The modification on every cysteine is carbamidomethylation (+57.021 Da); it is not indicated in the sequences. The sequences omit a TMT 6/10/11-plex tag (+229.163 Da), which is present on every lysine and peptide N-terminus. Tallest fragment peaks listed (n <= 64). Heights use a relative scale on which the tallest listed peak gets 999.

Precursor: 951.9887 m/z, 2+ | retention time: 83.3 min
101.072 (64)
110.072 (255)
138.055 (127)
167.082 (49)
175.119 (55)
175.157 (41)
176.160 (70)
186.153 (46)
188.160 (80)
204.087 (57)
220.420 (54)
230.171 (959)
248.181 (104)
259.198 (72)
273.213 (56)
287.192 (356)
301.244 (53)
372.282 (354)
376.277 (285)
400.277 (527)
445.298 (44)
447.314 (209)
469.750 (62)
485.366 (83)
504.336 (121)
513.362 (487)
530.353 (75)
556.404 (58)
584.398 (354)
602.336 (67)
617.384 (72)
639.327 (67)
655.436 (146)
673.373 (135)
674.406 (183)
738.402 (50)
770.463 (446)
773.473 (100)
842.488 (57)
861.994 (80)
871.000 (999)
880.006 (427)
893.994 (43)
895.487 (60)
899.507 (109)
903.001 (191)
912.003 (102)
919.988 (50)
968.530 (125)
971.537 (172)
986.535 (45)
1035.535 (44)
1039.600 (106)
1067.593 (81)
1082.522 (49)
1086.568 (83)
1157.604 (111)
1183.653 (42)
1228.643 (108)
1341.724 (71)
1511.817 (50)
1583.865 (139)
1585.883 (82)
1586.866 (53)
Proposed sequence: GILAADES[Phospho]VGSM[Oxidation]AK
How sure: moderate, 75%
Other contenders: GILAADESVGS[Phospho]M[Oxidation]AK - very weak, 25%
Same sequence; the site is what is uncertain.
Organism: Mus musculus; Precursor neutral mass: 1901.963 Da
Annotation, taking the likeliest candidate: 230.171 -> whole tag, 400.277 -> b2, 513.362 -> b3, 770.463 -> b6, 287.192 -> b1, 372.282 -> a2, 584.398 -> b4, 376.277 -> y1, 447.314 -> y2, 903.001 -> parent-H3PO4++, 674.406 -> y5-CH4SO, 655.436 -> b5, 968.530 -> b8-H3PO4, 899.507 -> b7, 773.473 -> y6-CH4SO, 485.366 -> a3, 1067.593 -> b9-H3PO4, 530.353 -> y3-CH4SO, 617.384 -> y4-CH4SO, 259.198 -> a1, 556.404 -> a4, 919.988 -> parent-CH4SO++, 738.402 -> y5, 1035.535 -> y8-H3PO4

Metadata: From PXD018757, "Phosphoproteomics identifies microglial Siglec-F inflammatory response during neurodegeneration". Taxonomy: Mus musculus. Sample conditions: method: TMT labelled, phosphopeptide enrichment, LC-MS/MS. Proteolysis was carried out with trypsin. MS2 fragmentation method: HCD.